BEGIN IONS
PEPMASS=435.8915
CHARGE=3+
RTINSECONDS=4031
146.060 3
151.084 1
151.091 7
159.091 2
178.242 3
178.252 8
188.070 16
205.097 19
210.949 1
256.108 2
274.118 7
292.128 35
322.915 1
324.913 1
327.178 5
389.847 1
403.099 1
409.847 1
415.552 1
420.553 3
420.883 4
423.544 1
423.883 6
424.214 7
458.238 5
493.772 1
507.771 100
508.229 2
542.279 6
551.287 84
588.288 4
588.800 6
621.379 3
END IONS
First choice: QYIQDRIPSW
Match confidence: 0.85
Modified residues: none
Precursor error: +1.0 ppm
Protein match: Laminin subunit beta-1 (LAMB1, P07942)
Position in protein: 574-583
Species: Homo sapiens
Measured neutral mass: 1304.653 Da
Order not shown by the fragments: Q1-Y2, I3-P8
Annotated peaks: 507.771 -> b8^2; 551.287 -> b9^2; 292.128 -> b2; 205.097 -> y1; 274.118 -> b2-H2O; 542.279 -> b9-H2O^2; 159.091 -> immonium W

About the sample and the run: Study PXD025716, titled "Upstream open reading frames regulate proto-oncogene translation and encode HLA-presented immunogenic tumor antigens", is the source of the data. Sample: Homo sapiens. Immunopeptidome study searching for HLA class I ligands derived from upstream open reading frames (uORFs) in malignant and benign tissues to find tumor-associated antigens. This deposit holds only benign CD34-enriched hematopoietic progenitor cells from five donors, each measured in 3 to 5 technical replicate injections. Sample conditions: material: CD34-enriched hematopoietic progenitor cells from mobilized blood; clinical group: benign (no hematological malignancy); extract: HLA class I peptides (W6/32 immunoaffinity); method: nano-LC-MS/MS, Orbitrap Fusion Lumos, CID, positive. Digestion protocol: none (no protease). Fragmentation was carried out by CID.